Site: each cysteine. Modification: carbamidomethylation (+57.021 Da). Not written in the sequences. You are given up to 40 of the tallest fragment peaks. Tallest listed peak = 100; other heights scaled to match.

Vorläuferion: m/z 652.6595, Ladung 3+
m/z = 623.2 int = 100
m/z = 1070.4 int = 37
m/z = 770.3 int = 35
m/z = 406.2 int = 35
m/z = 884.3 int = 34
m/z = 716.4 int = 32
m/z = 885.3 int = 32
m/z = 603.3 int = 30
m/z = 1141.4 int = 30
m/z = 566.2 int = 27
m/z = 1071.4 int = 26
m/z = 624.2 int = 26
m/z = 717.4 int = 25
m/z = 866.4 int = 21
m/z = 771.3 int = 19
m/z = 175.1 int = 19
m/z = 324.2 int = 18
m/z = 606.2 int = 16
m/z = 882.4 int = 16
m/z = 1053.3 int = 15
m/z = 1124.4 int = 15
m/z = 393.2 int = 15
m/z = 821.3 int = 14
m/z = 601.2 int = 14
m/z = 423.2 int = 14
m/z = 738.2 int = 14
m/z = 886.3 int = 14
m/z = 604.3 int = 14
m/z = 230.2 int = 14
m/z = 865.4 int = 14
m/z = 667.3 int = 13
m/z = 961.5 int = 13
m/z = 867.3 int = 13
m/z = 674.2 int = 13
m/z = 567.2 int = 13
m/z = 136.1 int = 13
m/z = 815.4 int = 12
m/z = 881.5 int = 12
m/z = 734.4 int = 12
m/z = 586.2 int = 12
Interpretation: TKYPIIVAGENFGCGSSR
Probability correct: 99%
Modified residues: only the fixed ones
Calculated monoisotopic mass: 1954.9571 Da
Precursor error: -0.2 ppm
Intensity explained: 76%
Backbone bonds with an ion: 13 of 17
Precursor neutral mass: 1954.957 Da
Stretches of unproven order: T1-K2, G9-E10, G15-S17
Peak identities: 136.1 (imm. Y), 175.1 (y1), 230.2 (b2), 393.2 (b3), 406.2 (y4), 566.2 (y5), 567.2 (y5 isotope), 586.2 (b5-NH3), 603.3 (b5), 604.3 (b5 isotope), 606.2 (y6-NH3), 623.2 (y6), 624.2 (y6 isotope), 667.3 (b12++), 716.4 (b6), 734.4 (y14++), 770.3 (y7), 771.3 (y7 isotope), 815.4 (b7), 866.4 (y8-H2O), 882.4 (b17-H2O++), 884.3 (y8), 1053.3 (y10-NH3), 1070.4 (y10), 1071.4 (y10 isotope), 1124.4 (y11-NH3), 1141.4 (y11)

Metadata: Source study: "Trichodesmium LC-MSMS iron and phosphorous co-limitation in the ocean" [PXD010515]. The sample analysed here came from Trichodesmium erythraeum IMS101. The sample: strain: IMS101. Enzyme: trypsin. MS instrument: Orbitrap Fusion. Low-resolution MS/MS; allow 0.5 m/z on fragment masses.